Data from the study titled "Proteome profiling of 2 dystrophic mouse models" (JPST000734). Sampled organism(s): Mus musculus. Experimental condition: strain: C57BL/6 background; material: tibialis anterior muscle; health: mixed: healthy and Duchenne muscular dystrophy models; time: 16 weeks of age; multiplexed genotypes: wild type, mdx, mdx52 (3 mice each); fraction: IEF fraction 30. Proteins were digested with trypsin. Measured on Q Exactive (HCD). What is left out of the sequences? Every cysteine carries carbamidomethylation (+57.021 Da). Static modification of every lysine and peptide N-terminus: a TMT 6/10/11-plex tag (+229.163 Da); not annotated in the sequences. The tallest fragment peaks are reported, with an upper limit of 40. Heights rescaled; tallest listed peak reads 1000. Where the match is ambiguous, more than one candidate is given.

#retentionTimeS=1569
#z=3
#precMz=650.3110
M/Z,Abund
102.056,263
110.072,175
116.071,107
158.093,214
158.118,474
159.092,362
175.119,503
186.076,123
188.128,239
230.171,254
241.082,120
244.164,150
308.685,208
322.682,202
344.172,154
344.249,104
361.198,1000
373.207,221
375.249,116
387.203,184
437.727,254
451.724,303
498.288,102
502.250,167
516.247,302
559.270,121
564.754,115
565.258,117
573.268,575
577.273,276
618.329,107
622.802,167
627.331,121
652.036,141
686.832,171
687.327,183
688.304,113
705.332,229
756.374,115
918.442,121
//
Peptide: REEEEENVQSEWR - 99%
Modified residues: only the fixed ones; Molecular formula: C78[13C]4H126N23[15N]O31; Mass error: -0.7 ppm; Bonds covered: 9 of 12; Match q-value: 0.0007; Source protein: Supervillin (Svil, Q8K4L3); Observed mass: 1947.911 Da
Peak identities: y2 (361.198), b7 2+ (573.268), y1 (175.119), imm W (159.092), b5 2+ (451.724), b6 2+ (516.247), y4 (577.273), imm E (102.056), tag ion (230.171), y5 (705.332), y1-NH3 (158.093), b3 2+ (322.682), b4 2+ (387.203), y5-H2O (687.327), b9 2+ (686.832), b8 2+ (622.802), y2-NH3 (344.172), b3-NH3 (627.331), y7 (918.442), b7-NH3 2+ 13C (565.258), b4-NH3 (756.374), b7-NH3 2+ (564.754), y5-NH3 (688.304), b2-NH3 (498.288)